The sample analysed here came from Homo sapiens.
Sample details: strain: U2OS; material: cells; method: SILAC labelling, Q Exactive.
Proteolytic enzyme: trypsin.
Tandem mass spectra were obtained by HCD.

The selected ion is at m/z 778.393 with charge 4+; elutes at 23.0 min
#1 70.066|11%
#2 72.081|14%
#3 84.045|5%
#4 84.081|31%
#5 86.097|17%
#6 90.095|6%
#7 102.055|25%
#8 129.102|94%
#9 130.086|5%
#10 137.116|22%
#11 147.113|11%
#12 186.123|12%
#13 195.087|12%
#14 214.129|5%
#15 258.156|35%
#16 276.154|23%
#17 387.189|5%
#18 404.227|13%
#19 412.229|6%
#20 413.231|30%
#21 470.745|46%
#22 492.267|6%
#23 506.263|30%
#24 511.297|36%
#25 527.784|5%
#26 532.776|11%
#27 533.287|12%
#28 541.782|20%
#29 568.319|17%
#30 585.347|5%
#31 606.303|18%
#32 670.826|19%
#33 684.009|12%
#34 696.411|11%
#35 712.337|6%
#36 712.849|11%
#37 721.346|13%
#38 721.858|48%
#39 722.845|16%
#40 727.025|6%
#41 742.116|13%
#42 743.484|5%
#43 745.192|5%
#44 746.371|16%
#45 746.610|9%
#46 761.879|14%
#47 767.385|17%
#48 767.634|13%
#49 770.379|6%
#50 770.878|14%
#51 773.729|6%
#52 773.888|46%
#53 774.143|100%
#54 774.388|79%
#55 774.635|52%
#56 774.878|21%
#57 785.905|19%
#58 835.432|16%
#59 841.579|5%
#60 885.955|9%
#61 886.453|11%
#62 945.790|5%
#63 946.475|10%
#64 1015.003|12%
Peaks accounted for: 147.113 -> y1; 276.154 -> y2; 533.287 -> y4; 721.858 -> y13++; 785.905 -> y14++; 835.432 -> y15++; 885.955 -> y16++; 1015.003 -> y18++; 258.156 -> b2; 412.229 -> b4; 511.297 -> b5; 568.319 -> b6; 696.411 -> b7; 413.231 -> b8++; 470.745 -> b9++; 506.263 -> b10++; 541.782 -> b11++; 606.303 -> b12++; 670.826 -> b13++; 721.346 -> b14++; 770.878 -> b15++; 945.790 -> b27+++; 129.102 -> y1-H2O; 130.086 -> y1-NH3; 387.189 -> y3-H2O; 404.227 -> b8-H2O++; 532.776 -> b11-H2O++; 712.337 -> b14-H2O++; 761.879 -> b15-H2O++; 773.888 -> precursor-H2O++++; 774.143 -> precursor-NH3++++; 186.123 -> int(GK); 70.066 -> imm(P); 72.081 -> imm(V); 84.045 -> imm(E-H2O); 84.081 -> imm(K-NH3); 86.097 -> imm(L/I); 102.055 -> imm(E); 774.388 -> precursor-NH3++++ isotope; 774.635 -> precursor-NH3++++ 2nd isotope; 774.878 -> precursor-NH3++++ 3rd isotope; 886.453 -> y16++ isotope
Call: RTPGVGKEDAAEETVKPGPEEGTLEKEEK
Estimated probability: 0.99
Modified residues: none
Explained intensity: 83%
Bonds covered: 17 of 28
Source protein: Microtubule-associated protein 1A (MAP1A, P78559)
Residues: 1035-1063
Species: Homo sapiens
Stretches of unproven order: R1-T2, P3-G4, P17-E25, K26-E27